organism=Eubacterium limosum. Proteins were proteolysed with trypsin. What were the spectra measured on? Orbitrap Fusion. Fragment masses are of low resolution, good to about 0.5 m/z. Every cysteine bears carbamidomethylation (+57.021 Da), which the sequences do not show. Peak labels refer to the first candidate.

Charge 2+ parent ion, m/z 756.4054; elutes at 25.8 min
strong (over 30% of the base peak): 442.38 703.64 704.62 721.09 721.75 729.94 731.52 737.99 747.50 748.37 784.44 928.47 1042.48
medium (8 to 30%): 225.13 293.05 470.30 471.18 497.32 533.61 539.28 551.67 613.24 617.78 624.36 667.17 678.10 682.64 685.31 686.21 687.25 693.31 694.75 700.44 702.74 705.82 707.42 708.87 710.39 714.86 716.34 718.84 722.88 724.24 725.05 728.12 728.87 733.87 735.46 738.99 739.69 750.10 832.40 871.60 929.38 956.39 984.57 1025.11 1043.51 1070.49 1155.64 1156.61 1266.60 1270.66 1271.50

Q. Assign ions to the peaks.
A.
* 442.38 = y4
* 784.44 = y7 +PMN
* 871.60 = y8 +S
* 928.47 = y9 +G
* 1042.48 = y10 +N
* 1155.64 = y11 +I
* 1270.66 = y12 +D
* 470.30 = b4
* 956.39 = b9
* 1070.49 = b10 +N
* 1266.60 = b12 +PV
* 539.28 = y5-NH3
* 225.13 = b2-NH3
* 624.36 = b6-NH3
* 710.39 = b7-H2O
* 700.44 = a7
* 747.50 = precursor-H2O^2
* 471.18 = b4+i
* 929.38 = y9+i
* 1043.51 = y10+i
* 1156.61 = y11+i
* 1271.50 = y12+i

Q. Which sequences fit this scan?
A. KLDINGSPMNPVAR
Match confidence: high
Alternative assignments: n/a

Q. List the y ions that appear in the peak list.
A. y4, y7, y8, y9, y10, y11 and y12.